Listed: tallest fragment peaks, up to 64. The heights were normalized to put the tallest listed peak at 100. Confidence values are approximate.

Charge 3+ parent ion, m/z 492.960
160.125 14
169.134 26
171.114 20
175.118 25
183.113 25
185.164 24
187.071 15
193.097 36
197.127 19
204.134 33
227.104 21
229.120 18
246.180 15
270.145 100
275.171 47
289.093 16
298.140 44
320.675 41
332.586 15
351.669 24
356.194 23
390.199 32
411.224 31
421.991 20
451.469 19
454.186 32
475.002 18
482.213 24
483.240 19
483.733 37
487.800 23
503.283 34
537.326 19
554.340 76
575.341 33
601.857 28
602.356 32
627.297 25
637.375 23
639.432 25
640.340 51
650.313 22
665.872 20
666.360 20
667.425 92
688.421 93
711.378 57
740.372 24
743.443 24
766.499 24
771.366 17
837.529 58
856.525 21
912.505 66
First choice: LRNIGIVAHIDAGK, probability 0.75; alternatively LRNLGIVAHIDAGK, probability 0.25
The sequence fits with Ile and with Leu.
Observed mass: 1475.858 Da
Peak annotations for the first candidate: 204.13 y2; 275.17 y3; 390.20 y4; 503.28 y5; 640.34 y6; 320.68 y6(2+); 711.38 y7; 356.19 y7(2+); 554.34 b5; 667.43 b6; 766.50 b7; 837.53 b8; 487.80 b9(2+); 601.86 b11(2+); 637.38 b12(2+); 639.43 a6; 602.36 b11(2+) iso1

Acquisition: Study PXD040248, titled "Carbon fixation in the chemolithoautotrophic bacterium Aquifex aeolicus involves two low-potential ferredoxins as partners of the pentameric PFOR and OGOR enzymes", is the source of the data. Sample source (organism): Aquifex aeolicus. The sample: strain: VF5; material: cells; medium: SME mineral medium with H2/CO2 and thiosulfate; time: late exponential phase; extract: soluble fraction. Digested with trypsin. For these measurements the instrument was Q Exactive and fragmentation was done by HCD.